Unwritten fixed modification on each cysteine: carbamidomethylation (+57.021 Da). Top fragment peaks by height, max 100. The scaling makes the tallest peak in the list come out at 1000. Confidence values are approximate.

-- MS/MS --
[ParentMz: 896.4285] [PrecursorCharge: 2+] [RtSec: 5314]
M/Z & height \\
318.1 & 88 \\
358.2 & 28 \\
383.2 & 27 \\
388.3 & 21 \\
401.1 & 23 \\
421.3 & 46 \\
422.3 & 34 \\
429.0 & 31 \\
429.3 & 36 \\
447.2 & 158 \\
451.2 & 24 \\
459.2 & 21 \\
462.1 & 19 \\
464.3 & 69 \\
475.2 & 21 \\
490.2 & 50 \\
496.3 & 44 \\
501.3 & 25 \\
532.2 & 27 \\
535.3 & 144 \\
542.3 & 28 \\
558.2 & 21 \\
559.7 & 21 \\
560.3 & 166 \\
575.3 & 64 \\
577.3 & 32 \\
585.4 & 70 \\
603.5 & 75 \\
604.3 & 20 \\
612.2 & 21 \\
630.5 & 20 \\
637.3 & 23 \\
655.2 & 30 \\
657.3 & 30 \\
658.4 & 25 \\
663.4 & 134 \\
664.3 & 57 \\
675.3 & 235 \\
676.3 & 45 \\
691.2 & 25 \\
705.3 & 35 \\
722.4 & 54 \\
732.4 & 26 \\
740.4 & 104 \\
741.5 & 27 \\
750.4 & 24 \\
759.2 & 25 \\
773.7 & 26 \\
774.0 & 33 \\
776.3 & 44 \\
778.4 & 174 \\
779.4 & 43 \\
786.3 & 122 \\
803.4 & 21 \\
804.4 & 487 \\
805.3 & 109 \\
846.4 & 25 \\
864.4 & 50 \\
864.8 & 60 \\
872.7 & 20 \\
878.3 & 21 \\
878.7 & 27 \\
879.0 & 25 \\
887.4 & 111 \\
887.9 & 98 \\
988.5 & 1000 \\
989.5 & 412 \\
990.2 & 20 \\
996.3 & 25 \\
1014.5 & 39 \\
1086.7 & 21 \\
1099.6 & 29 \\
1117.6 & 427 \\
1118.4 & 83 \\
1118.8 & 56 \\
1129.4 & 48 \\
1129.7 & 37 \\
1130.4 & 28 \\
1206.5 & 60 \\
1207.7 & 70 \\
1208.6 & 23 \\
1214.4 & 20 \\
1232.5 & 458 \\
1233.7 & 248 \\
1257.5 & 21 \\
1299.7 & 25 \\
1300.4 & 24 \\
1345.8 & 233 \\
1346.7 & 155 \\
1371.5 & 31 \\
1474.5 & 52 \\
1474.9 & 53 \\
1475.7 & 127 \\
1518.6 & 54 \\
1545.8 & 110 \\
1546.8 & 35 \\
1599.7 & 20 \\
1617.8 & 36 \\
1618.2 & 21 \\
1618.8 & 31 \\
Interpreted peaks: y3 +FVR (421.3), y4 +N (535.3), y5 +Q (663.4), y6 +D (778.4), y8 +PL (988.5), y9 +E (1117.6), y10 +D (1232.5), y11 +L (1345.8), y13 +AE (1545.8), b3 +M[+15.9949]VA (318.1), b4 +E (447.2), b5 +L (560.3), b6 +D (675.3), b7 +E (804.4), b9 +PL (1014.5), b11 +DQ (1257.5), b13 +NF (1518.6), b14 +V (1617.8), y9-H2O (1099.6), b4-H2O (429.3), b5-H2O (542.3), b6-H2O (657.3), b7-H2O (786.3), b14-H2O (1599.7), a7 (776.3), precursor-H2O++ (887.4), y5 13C (664.3), b6 13C (676.3), y6 13C (779.4), b7 13C (805.3), y8 13C (989.5), y9 13C (1118.4), y10 13C (1233.7), y11 13C (1346.7), y13 13C (1546.8)
Peptide matches:
* M[+15.9949]VAELDEPLDQNFVR (confidence 99%)
Elemental formula: C77H122N20O27S | Theoretical neutral mass: 1790.8509 Da | Mass error: -4.7 ppm | Matched intensity: 70% | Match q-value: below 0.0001 | Organism: Prymnesium parvum | Neutral mass: 1790.842 Da | Order not fixed by the main ion series: M1-V2, P8-L9

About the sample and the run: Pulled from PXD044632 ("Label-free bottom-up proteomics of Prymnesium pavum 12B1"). Sample from Prymnesium parvum. Experimental condition: strain: 12B1; material: lyophilized cell pellet; extract: tryptic peptides (urea/SDS lysate). The digestion used trypsin. Instrument used: Orbitrap Fusion. Fragmentation used: CID. Expect fragment mass errors of up to 0.5 m/z.